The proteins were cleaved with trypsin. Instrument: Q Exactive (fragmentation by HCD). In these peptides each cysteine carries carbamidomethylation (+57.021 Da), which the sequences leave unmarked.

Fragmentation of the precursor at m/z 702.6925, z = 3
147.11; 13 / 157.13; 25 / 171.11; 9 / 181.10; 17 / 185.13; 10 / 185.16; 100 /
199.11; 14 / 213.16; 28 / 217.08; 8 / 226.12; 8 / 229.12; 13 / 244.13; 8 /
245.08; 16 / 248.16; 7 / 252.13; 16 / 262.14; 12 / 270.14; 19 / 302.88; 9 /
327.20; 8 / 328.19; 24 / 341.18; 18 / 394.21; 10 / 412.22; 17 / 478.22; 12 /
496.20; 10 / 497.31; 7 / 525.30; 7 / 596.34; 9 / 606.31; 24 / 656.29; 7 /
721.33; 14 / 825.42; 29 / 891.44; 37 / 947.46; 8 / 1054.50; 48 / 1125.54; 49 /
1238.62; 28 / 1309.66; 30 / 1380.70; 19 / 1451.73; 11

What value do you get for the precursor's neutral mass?
2105.056 Da; that is (m/z − 1.00728) times 3.

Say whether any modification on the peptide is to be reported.
Modified: yes (deamidation on N3).

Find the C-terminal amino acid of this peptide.
That is lysine (K).

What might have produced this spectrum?
VIN(+0.98)EPTAAALAYGLDKSEDK
How sure: high, 95%

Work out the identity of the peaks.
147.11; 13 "y1" / 157.13; 25 "AL-CO internal" / 171.11; 9 "GL internal" / 181.10; 17 "PT-H2O internal" / 185.13; 10 "AL internal" / 185.16; 100 "a2" /
199.11; 14 "PT internal" / 213.16; 28 "b2" / 217.08; 8 "SE internal" / 226.12; 8 "n/a" / 229.12; 13 "IN(+0.98) internal" / 244.13; 8 "y2-H2O" /
245.08; 16 "N(+0.98)E internal" / 248.16; 7 "n/a" / 252.13; 16 "PTA-H2O internal" / 262.14; 12 "y2" / 270.14; 19 "PTA internal" / 302.88; 9 "n/a" /
327.20; 8 "AAAL internal" / 328.19; 24 "b3" / 341.18; 18 "PTAA internal" / 394.21; 10 "n/a" / 412.22; 17 "PTAAA internal" / 478.22; 12 "y4" /
496.20; 10 "n/a" / 497.31; 7 "n/a" / 525.30; 7 "PTAAAL internal" / 596.34; 9 "n/a" / 606.31; 24 "y5" / 656.29; 7 "n/a" /
721.33; 14 "y6" / 825.42; 29 "y16^2" / 891.44; 37 "y8" / 947.46; 8 "y18^2" / 1054.50; 48 "y9" / 1125.54; 49 "y10" /
1238.62; 28 "y11" / 1309.66; 30 "y12" / 1380.70; 19 "y13" / 1451.73; 11 "y14"

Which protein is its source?
Stress-70 protein, mitochondrial (Hspa9, P38647), residues 219 to 238.

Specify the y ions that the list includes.
y1, y2, y4, y5, y6, y8, y9, y10, y11, y12, y13, y14, y16 and y18.

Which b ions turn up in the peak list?
b2 and b3.